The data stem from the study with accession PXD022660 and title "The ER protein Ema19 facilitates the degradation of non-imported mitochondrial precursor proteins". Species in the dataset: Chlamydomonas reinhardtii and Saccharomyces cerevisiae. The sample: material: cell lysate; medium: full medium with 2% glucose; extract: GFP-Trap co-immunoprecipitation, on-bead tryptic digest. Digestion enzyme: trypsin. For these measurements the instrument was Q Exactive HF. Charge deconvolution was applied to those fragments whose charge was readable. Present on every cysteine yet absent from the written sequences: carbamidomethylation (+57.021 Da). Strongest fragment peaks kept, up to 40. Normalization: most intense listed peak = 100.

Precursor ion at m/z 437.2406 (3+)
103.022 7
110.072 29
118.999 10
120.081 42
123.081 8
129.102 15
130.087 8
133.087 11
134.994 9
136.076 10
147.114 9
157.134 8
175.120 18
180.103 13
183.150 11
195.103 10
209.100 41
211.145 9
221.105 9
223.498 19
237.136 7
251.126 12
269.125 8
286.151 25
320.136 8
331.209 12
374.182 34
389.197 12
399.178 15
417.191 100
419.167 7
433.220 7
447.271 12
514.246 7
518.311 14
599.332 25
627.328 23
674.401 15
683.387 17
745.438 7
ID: ERMPLPLVHAF
Confidence in the match: high, 98%
PTMs: none; Share of listed intensity explained: 65%; Bonds covered: 5 of 10; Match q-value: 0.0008; From protein: Fumarate hydratase, mitochondrial (FUM1, P08417); Species: Saccharomyces cerevisiae; Observed mass: 1308.700 Da; Residues whose order the peaks leave open: E1-R2, P6-V8, H9-F11
Peaks accounted for: 110.07: Imm-H | 120.08: Imm-F | 183.15: int(PL-CO) | 209.10: b3++ | 211.15: int(PL) | 237.14: int(VH) | 269.13: b2-NH3 | 286.15: b2 | 374.18: y3 | 389.20: a3 | 399.18: b3-H2O | 417.19: b3 | 447.27: int(PLVH) | 514.25: b4 | 518.31: int(PLVHA) | 599.33: a5 | 627.33: b5 | 683.39: y6